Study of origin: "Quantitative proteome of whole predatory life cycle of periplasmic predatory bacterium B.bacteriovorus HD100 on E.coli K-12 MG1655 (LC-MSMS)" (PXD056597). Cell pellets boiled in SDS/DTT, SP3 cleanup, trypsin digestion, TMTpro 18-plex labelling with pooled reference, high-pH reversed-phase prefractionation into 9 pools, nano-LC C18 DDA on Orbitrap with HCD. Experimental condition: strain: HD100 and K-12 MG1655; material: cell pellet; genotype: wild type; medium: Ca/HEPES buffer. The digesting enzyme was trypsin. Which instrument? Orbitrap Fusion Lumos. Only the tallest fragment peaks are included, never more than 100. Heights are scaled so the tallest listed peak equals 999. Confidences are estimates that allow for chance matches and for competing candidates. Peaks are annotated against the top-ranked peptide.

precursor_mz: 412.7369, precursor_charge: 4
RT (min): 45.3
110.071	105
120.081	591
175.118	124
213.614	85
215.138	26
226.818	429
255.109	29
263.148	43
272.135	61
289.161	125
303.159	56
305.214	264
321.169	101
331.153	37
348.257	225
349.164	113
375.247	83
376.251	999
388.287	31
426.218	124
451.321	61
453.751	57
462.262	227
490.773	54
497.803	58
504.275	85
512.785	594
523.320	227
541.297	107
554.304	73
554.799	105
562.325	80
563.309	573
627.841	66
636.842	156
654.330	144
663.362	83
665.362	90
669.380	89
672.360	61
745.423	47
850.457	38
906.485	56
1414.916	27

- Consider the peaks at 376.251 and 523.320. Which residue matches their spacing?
  The difference is 147.069, which corresponds to phenylalanine (F), residue mass 147.068.

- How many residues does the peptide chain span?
  Peptide length = 11 residues.

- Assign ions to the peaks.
  175.118 [y1] | 289.161 [y2] | 426.218 [y3] | 213.614 [y3++] | 263.148 [y4++] | 654.330 [y5] | 462.262 [y7++] | 512.785 [y8++] | 563.309 [y9++] | 636.842 [y10++] | 376.251 [b1] | 523.320 [b2] | 497.803 [b6++] | 562.325 [b7++] | 272.135 [y2-NH3] | 906.485 [y7-NH3] | 453.751 [y7-NH3++] | 504.275 [y8-NH3++] | 554.304 [y9-H2O++] | 554.799 [y9-NH3++] | 627.841 [y10-H2O++] | 348.257 [a1] | 215.138 [int(TL)] | 110.071 [imm H] | 120.081 [imm F] | 305.214 [whole tag]

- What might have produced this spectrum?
  [TMTpro]-AFTTLREVHNR (prob. 0.99)

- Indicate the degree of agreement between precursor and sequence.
  Taking 412.7367 as the calculated m/z, the error equals +0.5 ppm.

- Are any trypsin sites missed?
  The peptide has 1, after R6.

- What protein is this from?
  Leucine dehydrogenase (Bd2028, Q6MLI1), residues 366 to 376.

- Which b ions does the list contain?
  b1, b2, b6 and b7.